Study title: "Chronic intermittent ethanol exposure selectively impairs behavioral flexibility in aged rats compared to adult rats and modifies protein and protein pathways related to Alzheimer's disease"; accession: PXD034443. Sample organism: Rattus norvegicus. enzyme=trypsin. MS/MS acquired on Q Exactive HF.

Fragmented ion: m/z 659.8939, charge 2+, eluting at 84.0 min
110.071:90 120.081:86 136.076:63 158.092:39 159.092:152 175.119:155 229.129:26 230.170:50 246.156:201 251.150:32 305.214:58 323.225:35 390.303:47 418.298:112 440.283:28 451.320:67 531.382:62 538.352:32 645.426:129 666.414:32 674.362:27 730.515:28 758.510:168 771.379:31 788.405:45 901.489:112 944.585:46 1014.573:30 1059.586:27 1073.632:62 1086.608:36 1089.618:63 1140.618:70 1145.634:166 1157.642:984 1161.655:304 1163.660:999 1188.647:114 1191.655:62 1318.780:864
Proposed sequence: (+304.21)-ILNLWEAR
How sure: 99%
Formula: C55[13C]7H100N14[15N]2O15; Precursor mass error: +0.2 ppm; Matched intensity: 41%; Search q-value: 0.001; Observed mass: 1317.773 Da; Peptide ends: one end was not made by the enzyme
Matched peaks:
m/z 158.092: y1-NH3
m/z 159.092: imm W
m/z 175.119: y1
m/z 229.129: y2-NH3
m/z 246.156: y2
m/z 305.214: tag ion
m/z 390.303: a1
m/z 418.298: b1
m/z 531.382: b2
m/z 645.426: b3
m/z 674.362: y5
m/z 730.515: a4
m/z 758.510: b4
m/z 771.379: y6-NH3
m/z 788.405: y6
m/z 901.489: y7
m/z 944.585: b5
m/z 1073.632: b6
m/z 1318.780: prec